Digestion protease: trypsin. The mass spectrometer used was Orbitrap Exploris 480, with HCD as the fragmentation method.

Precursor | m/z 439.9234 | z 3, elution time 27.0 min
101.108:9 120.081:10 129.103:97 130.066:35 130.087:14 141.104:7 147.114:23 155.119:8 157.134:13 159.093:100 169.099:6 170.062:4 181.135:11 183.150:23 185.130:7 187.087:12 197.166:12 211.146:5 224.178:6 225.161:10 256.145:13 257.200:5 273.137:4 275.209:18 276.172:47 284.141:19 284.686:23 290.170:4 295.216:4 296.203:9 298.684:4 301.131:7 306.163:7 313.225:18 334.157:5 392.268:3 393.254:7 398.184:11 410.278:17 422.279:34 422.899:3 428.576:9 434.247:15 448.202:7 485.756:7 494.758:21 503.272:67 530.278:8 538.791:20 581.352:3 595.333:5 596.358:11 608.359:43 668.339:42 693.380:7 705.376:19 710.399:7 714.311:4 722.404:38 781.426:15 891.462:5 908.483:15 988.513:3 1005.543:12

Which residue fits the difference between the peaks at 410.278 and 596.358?
gap=186.080; residue=tryptophan (W); residue mass=186.079

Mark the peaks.
y1 at 147.114; y2 at 275.209; y3 at 422.279; y4 at 608.359; y5 at 722.404; y6 at 908.483; y7 at 1005.543; y7²⁺ at 503.272; y8²⁺ at 538.791; y9²⁺ at 595.333; b3 at 313.225; b4 at 410.278; b5 at 596.358; b5²⁺ at 298.684; b6 at 710.399; y1-H2O at 129.103; y1-NH3 at 130.087; y2-H2O at 257.200; y5-NH3 at 705.376; y6-NH3 at 891.462; y7-NH3 at 988.513; y7-NH3²⁺ at 494.758; y8-NH3²⁺ at 530.278; b2-H2O at 224.178; b2-NH3 at 225.161; b3-H2O at 295.216; b3-NH3 at 296.203; b4-H2O at 392.268; b4-NH3 at 393.254; b5-NH3²⁺ at 290.170; b6-NH3 at 693.380; a1 at 101.108; prec-NH3³⁺ at 434.247; internal-AP-CO at 141.104; internal-LA-CO at 157.134; internal-AP at 169.099; internal-LA at 185.130; internal-PW-CO at 256.145; internal-WN-CO at 273.137; internal-FK at 276.172; internal-PW at 284.141; internal-WN at 301.131; internal-WF-CO at 306.163; internal-WF at 334.157; internal-PWN at 398.184; internal-NWF at 448.202; immonium F at 120.081; immonium W at 159.093

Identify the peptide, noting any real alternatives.
KLAPWNWFKK - 99%

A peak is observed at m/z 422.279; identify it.
You are looking at y3 at m/z 422.279, which corresponds to the last 3 residues (FKK), charge 1+.

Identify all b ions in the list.
b3, b4, b5 and b6.

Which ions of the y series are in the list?
y1, y2, y3, y4, y5, y6, y7, y8 and y9.

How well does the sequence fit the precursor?
That is an error of +6.8 ppm, since the calculated m/z is 439.9204.